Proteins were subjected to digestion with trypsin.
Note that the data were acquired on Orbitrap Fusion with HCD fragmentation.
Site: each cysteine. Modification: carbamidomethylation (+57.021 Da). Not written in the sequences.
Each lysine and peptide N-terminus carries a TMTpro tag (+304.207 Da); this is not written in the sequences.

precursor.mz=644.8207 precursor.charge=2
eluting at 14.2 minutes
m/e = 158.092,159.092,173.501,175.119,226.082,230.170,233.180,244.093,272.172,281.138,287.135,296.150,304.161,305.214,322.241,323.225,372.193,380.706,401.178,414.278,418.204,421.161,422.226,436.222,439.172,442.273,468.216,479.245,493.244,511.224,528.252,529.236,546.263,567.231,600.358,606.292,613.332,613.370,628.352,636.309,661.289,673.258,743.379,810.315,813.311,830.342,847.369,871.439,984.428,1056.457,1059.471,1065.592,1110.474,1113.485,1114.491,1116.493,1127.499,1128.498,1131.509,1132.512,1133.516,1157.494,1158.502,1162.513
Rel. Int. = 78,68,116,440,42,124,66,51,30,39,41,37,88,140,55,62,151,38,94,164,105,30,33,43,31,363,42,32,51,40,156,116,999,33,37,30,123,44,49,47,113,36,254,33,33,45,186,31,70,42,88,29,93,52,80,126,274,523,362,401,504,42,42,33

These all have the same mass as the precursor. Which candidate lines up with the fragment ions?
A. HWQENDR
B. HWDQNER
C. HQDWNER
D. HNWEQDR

B = HWDQNER. The number of matched b and y ions is 5 for A, 12 for B, 8 for C and 6 for D.

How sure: 0.99
Assigned peaks: [(158.092, "y1-NH3"), (159.092, "imm(W)"), (175.119, "y1"), (244.093, "internal DQ"), (287.135, "y2-NH3"), (304.161, "y2"), (305.214, "cleaved tag"), (401.178, "y3-NH3"), (414.278, "a1"), (418.204, "y3"), (436.222, "b4(2+)"), (442.273, "b1"), (493.244, "b5(2+)"), (528.252, "y4-H2O"), (529.236, "y4-NH3"), (546.263, "y4"), (600.358, "a2"), (628.352, "b2"), (636.309, "p-NH3(2+)"), (661.289, "y5"), (743.379, "b3"), (830.342, "y6-NH3"), (847.369, "y6"), (871.439, "b4")]